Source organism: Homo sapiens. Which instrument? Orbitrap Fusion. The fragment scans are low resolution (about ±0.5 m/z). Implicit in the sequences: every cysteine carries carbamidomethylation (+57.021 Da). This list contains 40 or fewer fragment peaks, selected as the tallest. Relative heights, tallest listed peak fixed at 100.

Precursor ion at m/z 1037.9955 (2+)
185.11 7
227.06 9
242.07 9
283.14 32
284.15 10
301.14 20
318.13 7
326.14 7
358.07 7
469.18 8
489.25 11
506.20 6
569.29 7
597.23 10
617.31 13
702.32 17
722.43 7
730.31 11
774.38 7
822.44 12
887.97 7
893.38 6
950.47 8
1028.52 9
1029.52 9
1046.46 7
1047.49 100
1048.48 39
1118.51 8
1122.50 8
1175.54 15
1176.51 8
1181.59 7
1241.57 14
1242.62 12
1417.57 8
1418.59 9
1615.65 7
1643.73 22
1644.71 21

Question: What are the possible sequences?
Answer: ATQMPEGGQGAPPMYQLYK[+8.0142] - high, 99%

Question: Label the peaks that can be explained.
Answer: y8 at 1047.49, y8 isotope at 1048.48, b3-18 at 283.14, y15 at 1643.73, b16 at 1644.71, b3 at 301.14, y10 at 1175.54, y15^2+ at 822.44, b11 at 1028.52, y13 isotope at 1418.59, y13 at 1417.57, y10 isotope at 1176.51, y9 at 1118.51, y7 at 950.47, y5 at 722.43, y16^2+ at 887.97, y2 at 318.13

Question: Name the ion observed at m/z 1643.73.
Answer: m/z 1643.73 is assigned as y15, that is, the last 15 residues (PEGGQGAPPMYQLYK), charge 1+.

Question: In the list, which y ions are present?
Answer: y2, y5, y7, y8, y9, y10, y13, y15 and y16.

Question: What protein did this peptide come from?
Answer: DNA-dependent protein kinase catalytic subunit (PRKDC, P78527), residues 945 to 963.

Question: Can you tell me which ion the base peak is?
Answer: The peak at m/z 1047.49 belongs to y8, i.e. the last 8 residues (PPMYQLYK), charge 1+.